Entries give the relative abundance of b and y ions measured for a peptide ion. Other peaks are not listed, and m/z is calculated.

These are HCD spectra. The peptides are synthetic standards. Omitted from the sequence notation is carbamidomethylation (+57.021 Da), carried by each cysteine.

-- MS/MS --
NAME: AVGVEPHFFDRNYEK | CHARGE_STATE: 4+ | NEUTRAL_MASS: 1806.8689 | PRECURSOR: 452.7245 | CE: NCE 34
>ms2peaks
147.113 = 26% "y1"
171.113 = 33% "b2"
228.134 = 3% "b3"
276.155 = 7% "y2"
355.185 = 6% "y5++"
412.698 = 2% "y6++"
419.200 = 14% "y9+++"
439.219 = 3% "y3"
451.551 = 19% "y10+++"
486.233 = 7% "y7++"
546.595 = 3% "y13+++"
553.262 = 3% "y4"
559.767 = 28% "y8++"
628.296 = 88% "y9++"
676.823 = 100% "y10++"
709.363 = 15% "y5"
741.344 = 11% "y11++"
790.878 = 2% "y12++"
819.389 = 8% "y13++"
824.390 = 10% "y6"
971.458 = 30% "y7"
1118.526 = 49% "y8"
1255.585 = 8% "y9"
1352.638 = 1% "y10"

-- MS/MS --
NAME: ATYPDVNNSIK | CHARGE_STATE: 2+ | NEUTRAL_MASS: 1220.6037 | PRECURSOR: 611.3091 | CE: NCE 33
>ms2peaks
147.113 = 11% "y1"
173.092 = 7% "b2"
260.197 = 5% "y2"
347.229 = 5% "y3"
443.735 = 57% "y8++"
461.272 = 7% "y4"
525.267 = 8% "y9++"
575.315 = 14% "y5"
674.383 = 26% "y6"
789.410 = 34% "y7"
886.463 = 100% "y8"
1049.526 = 8% "y9"

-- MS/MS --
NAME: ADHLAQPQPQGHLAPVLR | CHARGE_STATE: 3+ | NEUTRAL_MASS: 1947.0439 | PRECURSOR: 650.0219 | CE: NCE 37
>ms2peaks
175.119 = 21% "y1"
288.203 = 4% "y2"
318.659 = 1% "b6++"
324.130 = 99% "b3"
367.185 = 4% "b7++"
403.256 = 8% "y7++"
431.767 = 7% "y8++"
437.214 = 32% "b4"
484.324 = 38% "y4"
495.796 = 2% "y9++"
508.251 = 33% "b5"
544.322 = 65% "y10++"
555.361 = 58% "y5"
636.310 = 41% "b6"
640.810 = 2% "b12++"
656.878 = 15% "y12++"
668.445 = 45% "y6"
733.363 = 2% "b7"
805.504 = 20% "y7"
861.421 = 8% "b8"
862.526 = 50% "y8"
990.584 = 13% "y9"
1087.637 = 100% "y10"
1215.696 = 5% "y11"
1312.748 = 22% "y12"

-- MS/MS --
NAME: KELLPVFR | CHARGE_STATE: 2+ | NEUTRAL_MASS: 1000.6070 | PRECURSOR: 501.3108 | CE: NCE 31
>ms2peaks
175.119 = 9% "y1"
258.145 = 11% "b2"
259.658 = 3% "y4++"
322.187 = 2% "y2"
371.229 = 13% "b3"
421.256 = 2% "y3"
484.313 = 13% "b4"
518.309 = 100% "y4"
631.393 = 29% "y5"
744.477 = 63% "y6"
873.519 = 51% "y7"

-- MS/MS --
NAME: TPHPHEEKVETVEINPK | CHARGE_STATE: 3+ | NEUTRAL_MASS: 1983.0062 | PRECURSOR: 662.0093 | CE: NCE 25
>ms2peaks
147.113 = 5% "y1"
199.108 = 10% "b2"
244.166 = 35% "y2"
336.167 = 40% "b3"
358.208 = 5% "y3"
471.293 = 15% "y4"
478.733 = 25% "b8++"
528.267 = 30% "b9++"
592.788 = 30% "b10++"
600.335 = 30% "y5"
643.312 = 10% "b11++"
643.354 = 15% "y11++"
692.846 = 10% "b12++"
699.321 = 5% "b6"
699.404 = 20% "y6"
757.368 = 10% "b13++"
776.404 = 60% "y13++"
800.451 = 45% "y7"
824.931 = 100% "y14++"
828.363 = 5% "b7"
870.931 = 15% "b15++"
893.460 = 20% "y15++"
929.494 = 45% "y8"
1028.562 = 20% "y9"

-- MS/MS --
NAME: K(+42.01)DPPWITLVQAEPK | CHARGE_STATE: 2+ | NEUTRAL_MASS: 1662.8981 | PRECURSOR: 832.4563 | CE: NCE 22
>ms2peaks
244.166 = 2% "y2"
286.140 = 6% "b2"
383.193 = 1% "b3"
689.890 = 100% "y12++"
779.409 = 2% "b6"
885.504 = 3% "y8"
998.588 = 2% "y9"
1281.720 = 2% "y11"
1378.773 = 6% "y12"

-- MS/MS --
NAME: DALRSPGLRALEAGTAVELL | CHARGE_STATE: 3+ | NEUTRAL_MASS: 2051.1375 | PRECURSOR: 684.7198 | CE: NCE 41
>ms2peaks
132.102 = 21% "y1"
187.071 = 7% "b2"
245.186 = 28% "y2"
300.155 = 5% "b3"
374.229 = 2% "y3"
456.257 = 10% "b4"
483.778 = 4% "b9++"
519.296 = 2% "b10++"
543.289 = 6% "b5"
575.838 = 4% "b11++"
640.359 = 29% "b12++"
675.878 = 8% "b13++"
704.389 = 20% "b14++"
754.913 = 49% "b15++"
790.431 = 100% "b16++"
810.447 = 2% "b8"
839.965 = 35% "b17++"
904.487 = 67% "b18++"
961.029 = 2% "b19++"
1037.585 = 2% "b10"

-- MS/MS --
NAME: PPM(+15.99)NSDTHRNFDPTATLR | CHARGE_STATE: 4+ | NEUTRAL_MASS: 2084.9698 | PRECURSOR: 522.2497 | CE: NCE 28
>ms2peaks
175.119 = 6% "y1"
288.203 = 4% "y2"
329.698 = 27% "y6++"
389.251 = 20% "y3"
389.505 = 1% "b10+++"
438.528 = 2% "b11+++"
460.288 = 50% "y4"
476.870 = 100% "b12+++"
509.221 = 7% "b13+++"
542.904 = 4% "b14+++"
561.336 = 21% "y5"
583.754 = 2% "b10++"
595.817 = 3% "y10++"
657.288 = 4% "b11++"
658.250 = 20% "b6"
658.388 = 55% "y6"
663.646 = 9% "y17+++"
714.802 = 60% "b12++"
763.328 = 4% "b13++"
773.415 = 1% "y7"
813.852 = 3% "b14++"

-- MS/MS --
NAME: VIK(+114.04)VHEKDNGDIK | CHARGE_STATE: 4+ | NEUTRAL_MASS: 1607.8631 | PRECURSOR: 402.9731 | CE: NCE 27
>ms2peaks
147.113 = 31% "y1"
213.160 = 13% "b2"
260.197 = 100% "y2"
352.509 = 2% "y9+++"
385.532 = 4% "y10+++"
395.209 = 6% "y7++"
432.245 = 5% "y4"
450.565 = 8% "b11+++"
455.298 = 4% "b3"
459.730 = 7% "y8++"
466.244 = 22% "y11+++"
488.260 = 1% "b12+++"
503.939 = 47% "y12+++"
528.259 = 26% "y9++"
546.288 = 9% "y5"
577.794 = 28% "y10++"
661.315 = 9% "y6"
675.344 = 7% "b11++"
698.863 = 18% "y11++"
789.410 = 5% "y7"
918.453 = 6% "y8"
1055.512 = 2% "y9"

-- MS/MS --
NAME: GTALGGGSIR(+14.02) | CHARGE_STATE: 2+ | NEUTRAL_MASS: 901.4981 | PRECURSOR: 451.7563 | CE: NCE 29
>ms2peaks
159.076 = 3% "b2"
189.135 = 4% "y1"
230.114 = 10% "b3"
337.203 = 3% "y7++"
343.198 = 2% "b4"
446.272 = 4% "y4"
503.294 = 19% "y5"
560.315 = 100% "y6"
673.399 = 21% "y7"
744.436 = 9% "y8"